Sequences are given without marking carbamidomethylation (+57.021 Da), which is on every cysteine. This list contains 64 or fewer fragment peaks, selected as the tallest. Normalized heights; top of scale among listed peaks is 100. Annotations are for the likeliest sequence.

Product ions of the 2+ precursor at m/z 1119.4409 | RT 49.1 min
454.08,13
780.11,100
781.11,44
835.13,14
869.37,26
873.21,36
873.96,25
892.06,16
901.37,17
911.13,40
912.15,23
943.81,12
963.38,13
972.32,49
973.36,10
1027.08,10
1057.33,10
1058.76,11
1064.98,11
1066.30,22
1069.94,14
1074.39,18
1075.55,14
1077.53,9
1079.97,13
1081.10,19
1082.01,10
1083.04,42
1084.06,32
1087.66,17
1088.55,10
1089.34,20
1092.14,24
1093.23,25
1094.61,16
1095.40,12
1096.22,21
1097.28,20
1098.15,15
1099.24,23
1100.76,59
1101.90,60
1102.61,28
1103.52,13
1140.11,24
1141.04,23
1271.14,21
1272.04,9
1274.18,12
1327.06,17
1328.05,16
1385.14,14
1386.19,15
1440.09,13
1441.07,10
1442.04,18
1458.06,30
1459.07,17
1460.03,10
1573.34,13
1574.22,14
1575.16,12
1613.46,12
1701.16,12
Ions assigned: 454.08 y4, 780.11 y8, 911.13 y9 +M, 1083.04 y11 +GD, 1140.11 y12 +G, 1271.14 y13 +M, 1385.14 y14 +N, 1573.34 y16 +GM, 943.81 y21^2+, 972.32 y22^2+ +G, 1327.06 b15, 1458.06 b16 +M, 835.13 b10-H2O, 1079.97 b12-H2O, 1081.10 b12-NH3, 1440.09 b16-H2O, 781.11 y8 iso1, 912.15 y9 iso1, 1082.01 b12-NH3 iso1, 1084.06 y11 iso1, 1272.04 y13 iso1, 1328.05 b15 iso1, 1441.07 b16-H2O iso1, 1459.07 b16 iso1, 1574.22 y16 iso1
Best hit: MYGGGAGAGMNMGGDMPGGDYSGK
Confidence: fairly high, 90%
Not ruled out: -
Mods: none | Formula: C90H136N26O33S4 | Theoretical neutral mass: 2236.8646 Da | Share of listed intensity explained: 45% | Backbone bonds with an ion: 10 of 23 | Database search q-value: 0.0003 | Precursor neutral mass: 2236.867 Da | Residues whose order the peaks leave open: M1-Y2, G4-A8, G9-M10, G14-D15, P17-D20, Y21-K24

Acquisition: The proteins had been digested by trypsin. Fragment ions were generated by CID. Fragment tolerance: 0.5 m/z.